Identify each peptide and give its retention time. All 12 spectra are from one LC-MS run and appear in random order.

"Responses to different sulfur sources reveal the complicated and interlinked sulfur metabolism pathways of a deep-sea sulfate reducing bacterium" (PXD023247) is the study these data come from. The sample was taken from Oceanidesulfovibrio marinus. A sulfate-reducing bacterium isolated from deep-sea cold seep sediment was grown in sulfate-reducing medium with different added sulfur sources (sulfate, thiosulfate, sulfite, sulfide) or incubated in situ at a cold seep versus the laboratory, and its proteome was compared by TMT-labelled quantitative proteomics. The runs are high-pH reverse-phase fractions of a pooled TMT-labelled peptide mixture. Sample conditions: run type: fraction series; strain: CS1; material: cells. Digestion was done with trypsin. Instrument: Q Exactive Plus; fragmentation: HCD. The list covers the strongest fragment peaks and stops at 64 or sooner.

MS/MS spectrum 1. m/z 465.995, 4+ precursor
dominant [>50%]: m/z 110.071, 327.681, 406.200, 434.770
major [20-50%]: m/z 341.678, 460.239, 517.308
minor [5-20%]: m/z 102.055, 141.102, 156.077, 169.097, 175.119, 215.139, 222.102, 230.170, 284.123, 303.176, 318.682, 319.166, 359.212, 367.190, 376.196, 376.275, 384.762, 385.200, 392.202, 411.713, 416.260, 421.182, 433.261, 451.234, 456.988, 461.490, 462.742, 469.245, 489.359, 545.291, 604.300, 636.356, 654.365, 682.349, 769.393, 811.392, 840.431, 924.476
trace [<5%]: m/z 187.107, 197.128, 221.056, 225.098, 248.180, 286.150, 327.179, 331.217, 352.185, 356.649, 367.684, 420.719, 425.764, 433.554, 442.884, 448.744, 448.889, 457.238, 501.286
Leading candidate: [TMT6plex]-EWHELPAN[Deamidated]HTLQR
Posterior probability: 0.99
Fragment ions: 406.200 b4^2, 110.071 imm. H, 341.678 b3^2, 517.308 y4, 460.239 y8-H2O^2, 175.119 y1, 462.742 b5^2, 416.260 y3, 469.245 y8^2, 284.123 int. PAN[Deamidated], 359.212 b1, 141.102 int. PA-CO, 682.349 b3, 318.682 y5-H2O^2, 654.365 y5, 215.139 int. TL, 769.393 y6, 811.392 b4, 376.196 y6-H2O^2, 169.097 int. PA, 545.291 b2, 303.176 y2, 385.200 y6^2, 102.055 imm. E, 604.300 b8^2, 840.431 y7, 230.170 tag ion, 411.713 y7-H2O^2, 461.490 p-H2O^4, 636.356 y5-H2O, 924.476 b5, 421.182 int. PAN[Deamidated]H, 286.150 y2-NH3, 331.217 a1, 420.719 y7^2, 197.128 int. TL-H2O, 448.889 b9^3
Recorded at 22.6 min

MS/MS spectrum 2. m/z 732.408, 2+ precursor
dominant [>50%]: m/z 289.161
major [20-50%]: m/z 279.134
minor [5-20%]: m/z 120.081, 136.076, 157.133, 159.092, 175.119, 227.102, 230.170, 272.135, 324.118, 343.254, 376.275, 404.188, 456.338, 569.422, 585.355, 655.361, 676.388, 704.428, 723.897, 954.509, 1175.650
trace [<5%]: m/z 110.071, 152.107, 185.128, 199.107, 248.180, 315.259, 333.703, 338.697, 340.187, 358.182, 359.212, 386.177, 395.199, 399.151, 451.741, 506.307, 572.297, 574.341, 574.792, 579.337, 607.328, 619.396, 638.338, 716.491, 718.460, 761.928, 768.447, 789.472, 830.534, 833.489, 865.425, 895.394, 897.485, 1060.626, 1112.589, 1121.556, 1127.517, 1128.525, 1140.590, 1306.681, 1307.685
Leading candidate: [TMT6plex]-LLIFNTEN[Deamidated]NR
Posterior probability: 0.99
Fragment ions: 289.161 y2, 230.170 tag ion, 1175.650 b8, 456.338 b2, 343.254 b1, 175.119 y1, 569.422 b3, 272.135 y2-NH3, 120.081 imm. F, 404.188 y3, 723.897 p-NH3^2, 716.491 b4, 315.259 a1, 1060.626 b7, 830.534 b5, 1121.556 y9, 895.394 y7, 386.177 y3-H2O
Recorded at 46.7 min

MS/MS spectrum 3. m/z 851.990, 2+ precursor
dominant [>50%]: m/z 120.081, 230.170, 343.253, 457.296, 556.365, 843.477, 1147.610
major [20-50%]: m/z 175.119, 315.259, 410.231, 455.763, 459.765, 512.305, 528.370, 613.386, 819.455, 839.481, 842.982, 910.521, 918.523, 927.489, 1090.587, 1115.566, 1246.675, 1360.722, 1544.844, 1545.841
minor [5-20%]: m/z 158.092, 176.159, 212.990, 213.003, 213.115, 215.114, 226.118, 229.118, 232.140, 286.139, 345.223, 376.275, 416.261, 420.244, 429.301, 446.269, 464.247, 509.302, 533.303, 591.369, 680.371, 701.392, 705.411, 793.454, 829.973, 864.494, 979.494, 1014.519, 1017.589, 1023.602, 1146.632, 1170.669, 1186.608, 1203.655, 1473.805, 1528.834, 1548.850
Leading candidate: [TMT6plex]-LNVGPEALFSTLGR
Posterior probability: 0.99
Fragment ions: 230.170 tag ion, 343.253 b1, 457.296 b2, 1147.610 y11, 556.365 b3, 120.081 imm. F, 843.477 p-NH3^2, 1360.722 y13, 528.370 a3, 175.119 y1, 315.259 a1, 613.386 b4, 842.982 p-H2O^2, 1090.587 y10, 839.481 b6, 910.521 b7, 1246.675 y12, 1023.602 b8, 864.494 y8, 793.454 y7, 158.092 y1-NH3, 446.269 y4, 1170.669 b9, 232.140 y2, 215.114 y2-NH3, 345.223 y3, 533.303 y5, 429.301 a2, 680.371 y6
Recorded at 55.5 min

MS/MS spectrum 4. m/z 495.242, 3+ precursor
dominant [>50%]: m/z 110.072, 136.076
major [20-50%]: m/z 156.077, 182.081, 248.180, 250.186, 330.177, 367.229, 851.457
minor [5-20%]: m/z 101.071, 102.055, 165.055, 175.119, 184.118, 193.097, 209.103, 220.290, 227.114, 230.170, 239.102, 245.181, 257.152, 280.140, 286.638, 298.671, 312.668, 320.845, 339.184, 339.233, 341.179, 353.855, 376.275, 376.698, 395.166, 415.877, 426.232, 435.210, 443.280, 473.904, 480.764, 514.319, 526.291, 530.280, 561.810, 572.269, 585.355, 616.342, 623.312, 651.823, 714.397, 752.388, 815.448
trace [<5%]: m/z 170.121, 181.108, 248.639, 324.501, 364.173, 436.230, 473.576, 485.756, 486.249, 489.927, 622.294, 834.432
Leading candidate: [TMT6plex]-HEQGAVHAADGY
Posterior probability: 0.99
Fragment ions: 110.072 imm. H, 136.076 imm. Y, 182.081 y1, 367.229 b1, 851.457 b6, 230.170 tag ion, 376.698 b5^2, 102.055 imm. E, 209.103 int. HA, 530.280 b8^2, 239.102 y2, 752.388 b5, 312.668 b3^2, 341.179 b4^2, 623.312 b10^2, 426.232 b6^2, 651.823 b11^2, 101.071 imm. Q, 395.166 int. HAAD, 339.233 a1, 280.140 int. HAA, 184.118 b1^2, 485.756 b7-H2O^2, 248.639 b2^2, 181.108 int. HA-CO, 486.249 b7-NH3^2, 834.432 b6-NH3
Recorded at 9.1 min

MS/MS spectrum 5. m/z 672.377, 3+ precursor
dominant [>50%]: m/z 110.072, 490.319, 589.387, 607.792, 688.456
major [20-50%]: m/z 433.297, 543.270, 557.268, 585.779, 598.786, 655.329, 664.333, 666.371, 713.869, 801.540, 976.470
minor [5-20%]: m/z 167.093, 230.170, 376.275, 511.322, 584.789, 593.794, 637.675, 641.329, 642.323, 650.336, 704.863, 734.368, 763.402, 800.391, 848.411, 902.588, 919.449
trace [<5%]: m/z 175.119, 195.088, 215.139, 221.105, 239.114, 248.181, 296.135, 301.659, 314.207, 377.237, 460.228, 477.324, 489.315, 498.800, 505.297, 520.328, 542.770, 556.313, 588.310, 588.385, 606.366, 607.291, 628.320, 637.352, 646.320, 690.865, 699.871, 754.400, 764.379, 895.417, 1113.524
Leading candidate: [TMT6plex]-FQGGN[Deamidated]NAGHTLVVGGK[TMT6plex]
Posterior probability: 0.95
Fragment ions: 589.387 y4, 490.319 y3, 607.792 b10^2, 688.456 y5, 110.072 imm. H, 557.268 b9^2, 598.786 b10-H2O^2, 655.329 b11-H2O^2, 976.470 b8, 801.540 y6, 664.333 b11^2, 666.371 p-H2O^3, 713.869 b12^2, 433.297 y2, 734.368 b5, 902.588 y7, 230.170 tag ion, 704.863 b12-H2O^2, 376.275 y1, 919.449 b7, 167.093 int. GH-CO, 848.411 b6, 511.322 y8-H2O^2, 763.402 b13^2, 195.088 int. GH, 505.297 b2, 239.114 int. HT, 215.139 int. TL, 377.237 b1, 520.328 y8^2, 1113.524 b9, 221.105 int. HT-H2O, 314.207 int. TLV, 754.400 b13-H2O^2, 296.135 int. GHT
Recorded at 29.0 min

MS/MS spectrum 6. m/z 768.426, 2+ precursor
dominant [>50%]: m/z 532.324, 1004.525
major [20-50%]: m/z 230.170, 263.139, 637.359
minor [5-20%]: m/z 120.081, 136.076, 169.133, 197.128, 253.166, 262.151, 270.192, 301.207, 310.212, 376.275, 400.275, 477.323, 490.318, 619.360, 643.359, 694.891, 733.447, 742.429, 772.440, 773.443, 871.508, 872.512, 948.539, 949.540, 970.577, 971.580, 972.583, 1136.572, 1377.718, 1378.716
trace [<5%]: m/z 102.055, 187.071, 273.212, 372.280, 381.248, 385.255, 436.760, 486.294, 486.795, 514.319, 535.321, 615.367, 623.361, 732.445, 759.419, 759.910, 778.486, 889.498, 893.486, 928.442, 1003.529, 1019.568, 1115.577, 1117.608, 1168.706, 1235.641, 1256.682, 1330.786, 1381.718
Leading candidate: [TMT6plex]-AVNEVFDLRPF
Posterior probability: 0.99
Fragment ions: 532.324 y4, 1004.525 b7, 637.359 b9^2, 230.170 tag ion, 263.139 y2, 120.081 imm. F, 301.207 b1, 643.359 b4, 742.429 b5, 400.275 b2, 270.192 int. LR, 1136.572 y9, 273.212 a1, 514.319 b3, 1235.641 y10, 889.498 b6, 759.910 p-NH3^2, 893.486 y7, 615.367 a4, 1256.682 b9-NH3, 102.055 imm. E, 759.419 p-H2O^2, 1117.608 b8, 372.280 a2
Recorded at 52.9 min

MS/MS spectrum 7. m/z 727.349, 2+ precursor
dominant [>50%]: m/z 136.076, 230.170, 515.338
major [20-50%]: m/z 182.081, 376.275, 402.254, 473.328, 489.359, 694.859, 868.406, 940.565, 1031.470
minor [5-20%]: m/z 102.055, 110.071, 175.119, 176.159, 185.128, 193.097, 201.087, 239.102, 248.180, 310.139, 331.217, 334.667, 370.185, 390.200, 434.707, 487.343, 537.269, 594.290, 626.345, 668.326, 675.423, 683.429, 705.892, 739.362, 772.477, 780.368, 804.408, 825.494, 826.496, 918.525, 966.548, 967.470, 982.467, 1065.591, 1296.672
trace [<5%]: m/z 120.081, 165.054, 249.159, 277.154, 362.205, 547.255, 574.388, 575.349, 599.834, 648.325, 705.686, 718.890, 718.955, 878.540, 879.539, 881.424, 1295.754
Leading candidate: [TMT6plex]-M[Oxidation]YQAEYLAGY
Posterior probability: 0.99
Fragment ions: 136.076 imm. Y, 230.170 tag ion, 868.406 b5, 1031.470 b6, 182.081 y1, 239.102 y2, 739.362 b4, 668.326 b3, 804.408 b5-CH4SO, 967.470 b6-CH4SO, 102.055 imm. E, 310.139 y3
Recorded at 37.1 min

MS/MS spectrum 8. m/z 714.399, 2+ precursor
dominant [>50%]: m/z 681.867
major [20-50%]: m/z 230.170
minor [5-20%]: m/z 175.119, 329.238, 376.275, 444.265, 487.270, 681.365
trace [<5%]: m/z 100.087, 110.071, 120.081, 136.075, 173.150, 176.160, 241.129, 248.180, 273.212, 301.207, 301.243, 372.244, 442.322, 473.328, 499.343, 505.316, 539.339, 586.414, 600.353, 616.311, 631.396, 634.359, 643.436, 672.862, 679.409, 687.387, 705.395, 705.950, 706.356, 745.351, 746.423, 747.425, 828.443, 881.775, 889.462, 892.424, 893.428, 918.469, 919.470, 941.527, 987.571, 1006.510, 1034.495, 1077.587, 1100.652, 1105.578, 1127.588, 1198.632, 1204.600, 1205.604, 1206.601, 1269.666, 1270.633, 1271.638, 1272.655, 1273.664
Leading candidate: [TMT6plex]-AADLSW[Oxidation]YK[TMT6plex]
Posterior probability: 0.90
Fragment ions: 230.170 tag ion, 376.275 y1, 487.270 b3, 941.527 y5, 301.207 b1, 600.353 b4, 828.443 y4, 539.339 y2, 136.075 imm. Y, 372.244 b2, 1127.588 y7, 687.387 b5, 273.212 a1, 705.395 p-H2O^2, 889.462 b6
Recorded at 34.7 min

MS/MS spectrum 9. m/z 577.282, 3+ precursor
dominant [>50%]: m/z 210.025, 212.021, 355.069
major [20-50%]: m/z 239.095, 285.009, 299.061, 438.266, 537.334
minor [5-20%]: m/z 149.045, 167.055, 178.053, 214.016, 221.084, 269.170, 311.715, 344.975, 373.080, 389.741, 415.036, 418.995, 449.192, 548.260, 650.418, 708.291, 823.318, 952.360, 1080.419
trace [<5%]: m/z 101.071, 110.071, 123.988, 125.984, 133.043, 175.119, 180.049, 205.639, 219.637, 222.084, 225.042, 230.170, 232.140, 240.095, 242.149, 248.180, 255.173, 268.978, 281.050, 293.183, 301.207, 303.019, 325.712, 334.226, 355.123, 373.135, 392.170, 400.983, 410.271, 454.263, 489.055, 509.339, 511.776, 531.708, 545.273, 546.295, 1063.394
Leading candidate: [TMT6plex]-AHVIQEN[Deamidated]C[Carbamidomethyl]VGC[Carbamidomethyl]GR
Posterior probability: 0.99
Fragment ions: 438.266 b2, 537.334 b3, 449.192 y4, 269.170 b3^2, 650.418 b4, 708.291 y6, 952.360 y8, 823.318 y7, 548.260 y5, 389.741 b5^2, 1080.419 y9, 219.637 b2^2, 325.712 b4^2, 101.071 imm. Q, 531.708 y9-H2O^2, 1063.394 y9-NH3, 511.776 b7^2, 175.119 y1, 509.339 a3, 301.207 b1, 230.170 tag ion, 454.263 b6^2, 110.071 imm. H, 133.043 imm. C(cam), 410.271 a2, 232.140 y2, 392.170 y3, 355.123 int. QEN[Deamidated]-H2O, 373.135 int. QEN[Deamidated]
Recorded at 14.3 min

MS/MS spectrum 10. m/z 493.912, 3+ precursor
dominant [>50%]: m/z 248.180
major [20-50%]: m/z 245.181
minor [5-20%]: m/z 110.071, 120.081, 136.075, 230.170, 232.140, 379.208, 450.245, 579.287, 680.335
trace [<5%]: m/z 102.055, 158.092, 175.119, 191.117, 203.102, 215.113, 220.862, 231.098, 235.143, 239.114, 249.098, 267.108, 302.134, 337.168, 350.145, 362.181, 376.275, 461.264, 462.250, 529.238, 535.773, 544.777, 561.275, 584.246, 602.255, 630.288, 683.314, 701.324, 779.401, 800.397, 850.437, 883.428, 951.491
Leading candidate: VYEHTAVTEAFGR
Posterior probability: 0.99
Fragment ions: 450.245 y4, 379.208 y3, 579.287 y5, 136.075 imm. Y, 680.335 y6, 232.140 y2, 120.081 imm. F, 110.071 imm. H, 175.119 y1, 235.143 a2, 701.324 b6, 102.055 imm. E, 683.314 b6-H2O, 158.092 y1-NH3, 535.773 y10-H2O^2, 951.491 y9, 215.113 y2-NH3, 800.397 b7, 561.275 y5-H2O, 779.401 y7, 362.181 y3-NH3, 630.288 b5, 529.238 b4, 850.437 y8, 883.428 b8-H2O, 302.134 int. TEA, 544.777 y10^2
Recorded at 18.3 min

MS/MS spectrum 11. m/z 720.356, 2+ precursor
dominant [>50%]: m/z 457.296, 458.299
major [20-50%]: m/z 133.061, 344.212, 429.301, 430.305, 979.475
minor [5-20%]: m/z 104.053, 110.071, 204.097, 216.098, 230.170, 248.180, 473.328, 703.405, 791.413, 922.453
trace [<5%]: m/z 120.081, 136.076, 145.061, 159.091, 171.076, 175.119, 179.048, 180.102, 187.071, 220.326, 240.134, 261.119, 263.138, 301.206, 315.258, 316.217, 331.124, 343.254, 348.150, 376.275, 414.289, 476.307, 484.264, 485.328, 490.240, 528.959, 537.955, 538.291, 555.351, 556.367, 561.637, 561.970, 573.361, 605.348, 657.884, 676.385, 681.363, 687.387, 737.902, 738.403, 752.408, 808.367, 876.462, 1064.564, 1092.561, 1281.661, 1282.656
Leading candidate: [TMT6plex]-FVEADMGISGAN
Posterior probability: 0.99
Fragment ions: 458.299 b2-H2O, 979.475 b7, 133.061 y1, 230.170 tag ion, 791.413 b5, 204.097 y2, 216.098 int. SGA, 104.053 imm. M, 922.453 b6, 348.150 y4, 1092.561 b8, 605.348 b3, 676.385 b4, 187.071 y2-NH3, 476.307 b2, 261.119 y3, 1064.564 a8, 331.124 y4-NH3, 120.081 imm. F
Recorded at 41.6 min

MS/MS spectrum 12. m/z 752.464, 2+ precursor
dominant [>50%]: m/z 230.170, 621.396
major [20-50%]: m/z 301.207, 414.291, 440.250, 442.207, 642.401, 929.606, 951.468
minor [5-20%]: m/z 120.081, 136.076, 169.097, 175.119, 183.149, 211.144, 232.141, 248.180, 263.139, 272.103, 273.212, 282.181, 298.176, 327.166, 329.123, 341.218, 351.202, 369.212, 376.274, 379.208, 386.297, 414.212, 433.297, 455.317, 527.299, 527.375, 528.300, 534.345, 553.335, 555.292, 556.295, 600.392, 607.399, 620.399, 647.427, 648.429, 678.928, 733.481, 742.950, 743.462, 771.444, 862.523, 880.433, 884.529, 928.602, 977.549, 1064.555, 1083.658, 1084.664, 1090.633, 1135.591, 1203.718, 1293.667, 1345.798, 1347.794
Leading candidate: [TMT6plex]-ALLDEIK[TMT6plex]PF
Posterior probability: 0.99
Fragment ions: 621.396 b7^2, 230.170 tag ion, 642.401 b4, 301.207 b1, 414.291 b2, 771.444 b5, 862.523 y5, 527.375 b3, 884.529 b6, 263.139 y2, 620.399 y3, 743.462 p-H2O^2, 977.549 y6, 273.212 a1, 1090.633 y7, 1203.718 y8, 733.481 y4, 600.392 int. EIK[TMT6plex], 386.297 a2, 120.081 imm. F
Recorded at 53.6 min